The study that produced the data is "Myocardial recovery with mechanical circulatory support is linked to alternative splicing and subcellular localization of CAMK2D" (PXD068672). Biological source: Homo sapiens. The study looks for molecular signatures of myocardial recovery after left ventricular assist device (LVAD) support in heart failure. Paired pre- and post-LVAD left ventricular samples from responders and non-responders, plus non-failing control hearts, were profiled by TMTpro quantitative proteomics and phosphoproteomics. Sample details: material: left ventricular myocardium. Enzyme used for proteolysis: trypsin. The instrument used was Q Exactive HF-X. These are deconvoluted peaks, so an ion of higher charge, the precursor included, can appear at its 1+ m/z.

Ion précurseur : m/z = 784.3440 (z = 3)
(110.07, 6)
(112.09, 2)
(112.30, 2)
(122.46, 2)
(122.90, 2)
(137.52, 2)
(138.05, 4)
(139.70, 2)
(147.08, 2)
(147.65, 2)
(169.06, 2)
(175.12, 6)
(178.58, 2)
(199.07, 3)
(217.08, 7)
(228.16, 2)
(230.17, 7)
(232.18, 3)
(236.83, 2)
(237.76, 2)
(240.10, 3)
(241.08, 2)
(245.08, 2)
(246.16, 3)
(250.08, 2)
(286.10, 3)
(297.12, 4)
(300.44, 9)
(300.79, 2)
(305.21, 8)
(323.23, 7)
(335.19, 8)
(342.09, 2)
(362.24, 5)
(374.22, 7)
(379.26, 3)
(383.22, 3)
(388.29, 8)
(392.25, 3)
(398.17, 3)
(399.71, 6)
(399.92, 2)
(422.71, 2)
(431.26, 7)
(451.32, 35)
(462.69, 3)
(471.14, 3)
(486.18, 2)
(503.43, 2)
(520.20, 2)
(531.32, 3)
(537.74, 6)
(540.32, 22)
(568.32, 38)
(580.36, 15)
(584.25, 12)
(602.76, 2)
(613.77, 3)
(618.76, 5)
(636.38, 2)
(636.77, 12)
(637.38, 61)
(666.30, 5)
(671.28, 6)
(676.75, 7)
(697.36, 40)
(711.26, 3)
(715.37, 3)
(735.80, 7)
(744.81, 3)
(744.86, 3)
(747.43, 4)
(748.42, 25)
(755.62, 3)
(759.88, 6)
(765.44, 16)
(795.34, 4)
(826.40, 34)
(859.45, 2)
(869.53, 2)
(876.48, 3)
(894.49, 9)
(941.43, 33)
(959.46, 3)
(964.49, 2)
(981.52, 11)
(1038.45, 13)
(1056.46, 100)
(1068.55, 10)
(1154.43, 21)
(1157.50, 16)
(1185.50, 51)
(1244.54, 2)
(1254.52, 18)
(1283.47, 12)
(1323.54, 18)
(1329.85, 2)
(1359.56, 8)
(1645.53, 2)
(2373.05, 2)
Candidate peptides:
- (tmtpro)-GS(ph)HEEDDESSEQGEK(tmtpro) (confidence 99%)
Modified residues: a TMTpro tag on the N-terminus, phosphorylation on S2 and a TMTpro tag on K15
Matched intensity: 68%
Backbone bonds with an ion: 13 of 14
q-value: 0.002
Termini: one end was not made by the enzyme
Assigned peaks: {"110.07": "immonium H", "199.07": "int(ES-H2O)", "217.08": "int(ES)", "245.08": "int(ED)", "305.21": "whole tag", "362.24": "b1", "374.22": "y4-H2O++", "383.22": "y4++", "398.17": "b4++", "431.26": "b2-H3PO4", "451.32": "y1", "462.69": "b5++", "520.20": "b6++", "568.32": "b3-H3PO4", "580.36": "y2", "636.77": "b9-H3PO4++", "637.38": "y3", "666.30": "b3", "676.75": "b9-H2O++", "697.36": "b4-H3PO4", "744.81": "b11-H3PO4++", "747.43": "y4-H2O", "748.42": "y4-NH3", "765.44": "y4", "795.34": "b4", "826.40": "b5-H3PO4", "876.48": "y5-H2O", "894.49": "y5", "941.43": "b6-H3PO4", "964.49": "y6-NH3", "981.52": "y6", "1056.46": "b7-H3PO4", "1068.55": "y7", "1154.43": "b7", "1185.50": "b8-H3PO4", "1283.47": "b8", "1359.56": "b10-H3PO4"}